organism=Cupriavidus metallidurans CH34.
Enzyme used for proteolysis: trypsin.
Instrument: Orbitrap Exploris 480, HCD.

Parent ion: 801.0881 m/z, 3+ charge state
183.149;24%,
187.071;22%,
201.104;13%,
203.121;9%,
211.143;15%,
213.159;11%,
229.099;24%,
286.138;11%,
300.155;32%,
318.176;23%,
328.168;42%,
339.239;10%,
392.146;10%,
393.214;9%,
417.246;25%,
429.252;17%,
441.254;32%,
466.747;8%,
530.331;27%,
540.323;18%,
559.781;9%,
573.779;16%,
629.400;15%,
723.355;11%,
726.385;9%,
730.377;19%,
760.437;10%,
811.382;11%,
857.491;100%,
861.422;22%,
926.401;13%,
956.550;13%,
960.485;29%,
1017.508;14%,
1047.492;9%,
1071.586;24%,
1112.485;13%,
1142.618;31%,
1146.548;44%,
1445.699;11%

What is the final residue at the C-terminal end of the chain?
Lysine [K].

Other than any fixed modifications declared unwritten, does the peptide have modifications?
No reportable modification.

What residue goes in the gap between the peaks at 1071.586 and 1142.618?
The gap amounts to 71.032; the matching residue is alanine (A) at residue mass 71.037.

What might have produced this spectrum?
1) PLKDFEMVGEIADVPMVLVGNK (prob. 99%)

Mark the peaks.
183.149 = a2; 187.071 = internal-GE; 201.104 = internal-PM-CO; 211.143 = b2; 213.159 = internal-VL; 229.099 = internal-PM; 286.138 = internal-VGE; 300.155 = internal-GEI; 318.176 = y3; 328.168 = internal-VPM; 339.239 = b3; 392.146 = internal-DFE; 417.246 = y4; 429.252 = y8^2; 441.254 = internal-PMVL; 530.331 = y5; 540.323 = internal-PMVLV; 573.779 = b10^2; 629.400 = y6; 723.355 = b13^2; 730.377 = b6; 760.437 = y7; 857.491 = y8; 861.422 = b7; 956.550 = y9; 960.485 = b8; 1017.508 = b9; 1071.586 = y10; 1142.618 = y11; 1146.548 = b10; 1445.699 = b13

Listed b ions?
b2, b3, b6, b7, b8, b9, b10 and b13.

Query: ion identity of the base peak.
What appears at m/z 857.491 is y8, namely the last 8 residues (PMVLVGNK), charge 1+.

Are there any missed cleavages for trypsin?
1; cleavage was missed after K3.